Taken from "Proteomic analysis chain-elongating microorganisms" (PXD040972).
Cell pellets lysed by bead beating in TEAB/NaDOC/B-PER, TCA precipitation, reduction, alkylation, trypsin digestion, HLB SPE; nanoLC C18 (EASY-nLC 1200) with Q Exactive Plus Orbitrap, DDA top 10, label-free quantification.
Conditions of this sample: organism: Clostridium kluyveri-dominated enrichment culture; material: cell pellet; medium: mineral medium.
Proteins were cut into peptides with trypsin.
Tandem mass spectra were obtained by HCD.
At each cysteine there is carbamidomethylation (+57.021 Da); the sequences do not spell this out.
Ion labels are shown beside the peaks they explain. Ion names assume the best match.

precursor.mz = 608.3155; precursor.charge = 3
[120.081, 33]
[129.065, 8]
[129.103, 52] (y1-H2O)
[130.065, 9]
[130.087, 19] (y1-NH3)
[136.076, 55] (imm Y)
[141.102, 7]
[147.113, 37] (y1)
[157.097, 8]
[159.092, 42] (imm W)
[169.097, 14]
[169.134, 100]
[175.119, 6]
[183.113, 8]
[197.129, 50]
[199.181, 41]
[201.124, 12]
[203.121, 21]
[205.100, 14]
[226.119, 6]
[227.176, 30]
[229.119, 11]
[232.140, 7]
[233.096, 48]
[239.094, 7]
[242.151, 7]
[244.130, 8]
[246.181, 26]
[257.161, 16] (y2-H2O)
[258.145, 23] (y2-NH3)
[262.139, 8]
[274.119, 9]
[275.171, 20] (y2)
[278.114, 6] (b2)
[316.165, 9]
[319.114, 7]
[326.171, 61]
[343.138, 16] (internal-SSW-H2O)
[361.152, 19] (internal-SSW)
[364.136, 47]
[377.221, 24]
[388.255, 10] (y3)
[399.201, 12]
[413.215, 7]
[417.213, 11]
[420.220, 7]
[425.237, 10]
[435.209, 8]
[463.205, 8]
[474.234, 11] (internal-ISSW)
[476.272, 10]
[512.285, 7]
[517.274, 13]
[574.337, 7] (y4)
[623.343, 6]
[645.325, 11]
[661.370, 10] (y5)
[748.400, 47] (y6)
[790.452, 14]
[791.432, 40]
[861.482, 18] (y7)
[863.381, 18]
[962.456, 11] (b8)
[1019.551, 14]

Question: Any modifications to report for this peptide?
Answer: No, none.

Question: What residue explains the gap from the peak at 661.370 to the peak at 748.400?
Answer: The gap is 87.030, which matches serine (S), residue mass 87.032.

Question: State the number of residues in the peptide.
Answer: 15 residues long.

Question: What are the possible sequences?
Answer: YNDKIDNVISSWIQK - firm, 99%